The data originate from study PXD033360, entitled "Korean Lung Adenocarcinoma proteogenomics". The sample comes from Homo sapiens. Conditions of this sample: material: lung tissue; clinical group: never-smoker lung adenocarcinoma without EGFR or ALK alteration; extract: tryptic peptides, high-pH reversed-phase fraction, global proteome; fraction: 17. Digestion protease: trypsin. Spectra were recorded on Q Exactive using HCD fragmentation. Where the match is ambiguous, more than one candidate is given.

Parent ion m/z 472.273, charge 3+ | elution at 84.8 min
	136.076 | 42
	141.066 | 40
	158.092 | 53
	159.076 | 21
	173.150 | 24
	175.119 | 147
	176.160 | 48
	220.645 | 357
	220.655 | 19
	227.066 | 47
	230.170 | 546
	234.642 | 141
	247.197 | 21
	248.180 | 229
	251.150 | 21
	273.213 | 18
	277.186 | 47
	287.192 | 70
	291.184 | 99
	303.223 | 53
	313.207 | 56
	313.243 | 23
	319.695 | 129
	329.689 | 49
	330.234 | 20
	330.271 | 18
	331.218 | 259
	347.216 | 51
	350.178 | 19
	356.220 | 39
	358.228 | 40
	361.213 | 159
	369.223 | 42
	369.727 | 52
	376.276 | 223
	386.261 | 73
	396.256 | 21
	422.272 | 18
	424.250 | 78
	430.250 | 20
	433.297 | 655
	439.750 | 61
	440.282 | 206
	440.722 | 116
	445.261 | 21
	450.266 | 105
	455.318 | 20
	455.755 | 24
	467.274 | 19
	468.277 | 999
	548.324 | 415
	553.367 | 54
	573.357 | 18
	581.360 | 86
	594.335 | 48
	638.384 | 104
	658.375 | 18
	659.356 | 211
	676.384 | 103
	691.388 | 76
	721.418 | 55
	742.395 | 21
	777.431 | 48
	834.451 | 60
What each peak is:
376.276 y1
433.297 y2
548.324 y3
676.384 y4
777.431 y5
834.451 y6
331.218 b1
468.277 b2
234.642 b2^2+
581.360 b3
291.184 b3^2+
638.384 b4
319.695 b4^2+
658.375 y4-H2O
659.356 y4-NH3
329.689 y4-H2O^2+
450.266 b2-H2O
721.418 b5-H2O
361.213 b5-H2O^2+
303.223 a1
440.282 a2
553.367 a3
141.066 int(GT-H2O)
159.076 int(GT)
251.150 int(HL)
230.170 cleaved tag
Top hit: (tmt)-THLGTQDGK(tmt)
Certainty: 99%
Other candidates: nothing close
Elemental formula: C55[13C]8H105N15[15N]2O19
Intensity explained: 70%
Precursor neutral mass: 1413.797 Da